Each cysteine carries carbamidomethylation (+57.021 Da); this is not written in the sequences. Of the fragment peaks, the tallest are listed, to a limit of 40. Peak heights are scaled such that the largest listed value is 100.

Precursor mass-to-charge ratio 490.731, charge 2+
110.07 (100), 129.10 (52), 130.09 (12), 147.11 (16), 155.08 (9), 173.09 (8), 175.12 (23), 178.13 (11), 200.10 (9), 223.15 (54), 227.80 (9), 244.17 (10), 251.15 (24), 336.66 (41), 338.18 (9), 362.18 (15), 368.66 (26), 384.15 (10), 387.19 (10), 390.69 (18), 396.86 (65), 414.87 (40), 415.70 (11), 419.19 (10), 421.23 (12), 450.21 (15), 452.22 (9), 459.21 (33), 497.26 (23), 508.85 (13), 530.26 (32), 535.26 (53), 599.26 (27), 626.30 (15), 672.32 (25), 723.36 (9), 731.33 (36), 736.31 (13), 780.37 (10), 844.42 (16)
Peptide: EAGPEGAHGR (prob. 99%)
Elemental formula: C39H61N15O15; Intensity explained: 24%; Species: Mus musculus; Neutral mass: 979.447 Da
Annotated peaks: 110.07 -> imm(H); 497.26 -> y5; 175.12 -> y1; 390.69 -> y8++; 362.18 -> y7++; 626.30 -> y6; 780.37 -> y8; 723.36 -> y7; 173.09 -> a2

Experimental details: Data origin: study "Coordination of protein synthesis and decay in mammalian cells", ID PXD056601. Source species: Mus musculus. The protease used was trypsin. Acquisition details: instrument Orbitrap Exploris 480, fragmentation HCD.